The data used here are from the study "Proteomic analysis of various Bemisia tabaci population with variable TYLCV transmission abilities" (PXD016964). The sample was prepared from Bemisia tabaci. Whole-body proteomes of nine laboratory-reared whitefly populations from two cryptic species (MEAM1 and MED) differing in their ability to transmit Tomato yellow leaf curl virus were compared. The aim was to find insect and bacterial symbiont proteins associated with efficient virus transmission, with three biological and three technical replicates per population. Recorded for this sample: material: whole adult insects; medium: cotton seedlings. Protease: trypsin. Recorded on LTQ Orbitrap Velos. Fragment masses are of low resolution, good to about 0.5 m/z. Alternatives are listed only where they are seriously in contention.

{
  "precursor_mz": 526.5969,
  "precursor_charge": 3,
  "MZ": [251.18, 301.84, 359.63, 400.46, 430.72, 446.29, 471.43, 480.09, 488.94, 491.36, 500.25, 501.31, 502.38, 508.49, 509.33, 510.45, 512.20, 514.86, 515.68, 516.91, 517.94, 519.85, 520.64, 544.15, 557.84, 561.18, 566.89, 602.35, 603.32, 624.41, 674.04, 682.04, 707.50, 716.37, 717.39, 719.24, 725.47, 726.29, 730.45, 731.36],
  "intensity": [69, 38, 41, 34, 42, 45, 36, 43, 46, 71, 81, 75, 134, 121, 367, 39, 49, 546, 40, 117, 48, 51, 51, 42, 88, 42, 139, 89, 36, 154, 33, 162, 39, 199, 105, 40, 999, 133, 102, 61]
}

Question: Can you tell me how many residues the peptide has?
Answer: It has 14 residues.

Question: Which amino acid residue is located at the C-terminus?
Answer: The residue is arginine (R).

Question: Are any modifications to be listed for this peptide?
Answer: No, none to report.

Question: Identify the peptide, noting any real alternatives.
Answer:
1. KSDDDTGKETTKPR: 99%

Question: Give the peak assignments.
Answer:
y3 400.46
b4 446.29
b9^2+ 488.94
y9-18^2+ 500.25
y9^2+ 509.33
b5-17 544.15
y10-18^2+ 557.84
b5 561.18
y10^2+ 566.89
y5 602.35
y5 iso1 603.32
y11^2+ 624.41
y12^2+ 682.04
y13-18^2+ 716.37
b7 719.24
y13^2+ 725.47

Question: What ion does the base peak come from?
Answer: The ion observed at m/z 725.47 is y13^2+. It represents the last 13 residues (SDDDTGKETTKPR), charge 2+.

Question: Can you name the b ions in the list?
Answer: b4, b5, b7 and b9.

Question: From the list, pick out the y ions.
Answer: y3, y5, y9, y10, y11, y12 and y13.